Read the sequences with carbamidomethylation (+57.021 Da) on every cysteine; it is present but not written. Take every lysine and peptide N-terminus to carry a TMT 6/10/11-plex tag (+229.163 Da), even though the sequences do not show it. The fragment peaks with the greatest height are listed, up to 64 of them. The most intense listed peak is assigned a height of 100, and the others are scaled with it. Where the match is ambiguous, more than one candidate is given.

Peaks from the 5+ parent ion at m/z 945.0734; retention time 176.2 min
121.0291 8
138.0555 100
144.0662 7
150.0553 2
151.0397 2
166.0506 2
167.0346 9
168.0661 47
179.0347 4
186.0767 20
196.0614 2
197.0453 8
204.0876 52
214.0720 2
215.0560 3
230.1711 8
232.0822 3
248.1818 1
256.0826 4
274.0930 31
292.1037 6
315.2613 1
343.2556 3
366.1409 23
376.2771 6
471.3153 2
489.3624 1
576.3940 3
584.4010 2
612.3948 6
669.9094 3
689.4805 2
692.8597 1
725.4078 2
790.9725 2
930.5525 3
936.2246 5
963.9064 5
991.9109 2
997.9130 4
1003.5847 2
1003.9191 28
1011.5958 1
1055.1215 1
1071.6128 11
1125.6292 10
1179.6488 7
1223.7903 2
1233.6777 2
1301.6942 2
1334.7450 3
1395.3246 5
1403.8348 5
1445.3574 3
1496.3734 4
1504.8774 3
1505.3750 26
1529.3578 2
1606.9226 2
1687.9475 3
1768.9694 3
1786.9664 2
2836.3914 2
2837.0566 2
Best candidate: LGALN(HexNAc4Hex5NeuAc1)SSLQLLEDRLHQLSLK picked at isotope +1, 0.90
Matched intensity: 82% | Species: Homo sapiens | Measured neutral mass: 4720.331 Da (M+1 peak)
Ion assignments:
| m/z | ion |
|---|---|
| 138.0555 | oxonium HexNAc fragment |
| 144.0662 | oxonium HexNAc fragment |
| 168.0661 | oxonium HexNAc-2H2O |
| 186.0767 | oxonium HexNAc-H2O |
| 204.0876 | oxonium HexNAc |
| 230.1711 | intact tag |
| 274.0930 | oxonium NeuAc-H2O |
| 292.1037 | oxonium NeuAc |
| 315.2613 | a1 |
| 343.2556 | b1 |
| 366.1409 | oxonium HexHexNAc |
| 376.2771 | y1 |
| 471.3153 | b3 |
| 489.3624 | y2 |
| 576.3940 | y3 |
| 584.4010 | b4 |
| 612.3948 | y8^2 |
| 669.9094 | y9^2 |
| 689.4805 | y4 |
| 790.9725 | y11^2 |
| 936.2246 | Y0^3 |
| 1003.9191 | Y1^3 |
| 1011.5958 | y15^2 |
| 1055.1215 | y16^2 |
| 1071.6128 | Y2^3 |
| 1125.6292 | Y3^3 |
| 1179.6488 | Y4^3 |
| 1223.7903 | y8 |
| 1233.6777 | Y5^3 |
| 1403.8348 | Y0^2 |
| 1505.3750 | Y1^2 |
| 1606.9226 | Y2^2 |
| 1687.9475 | Y3^2 |
| 1768.9694 | Y4^2 |

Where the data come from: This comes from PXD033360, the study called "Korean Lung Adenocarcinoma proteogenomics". The biological material was derived from Homo sapiens. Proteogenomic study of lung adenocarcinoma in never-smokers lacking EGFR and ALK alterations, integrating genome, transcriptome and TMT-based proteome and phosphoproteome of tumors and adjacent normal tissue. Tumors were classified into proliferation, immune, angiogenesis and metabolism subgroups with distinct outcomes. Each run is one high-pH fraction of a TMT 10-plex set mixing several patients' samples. Conditions of this sample: material: lung tissue; clinical group: never-smoker lung adenocarcinoma without EGFR or ALK alteration; extract: tryptic peptides, high-pH reversed-phase fraction, global proteome; fraction: 21. Protease used: trypsin. The mass spectrometer used was Q Exactive, with HCD as the fragmentation method.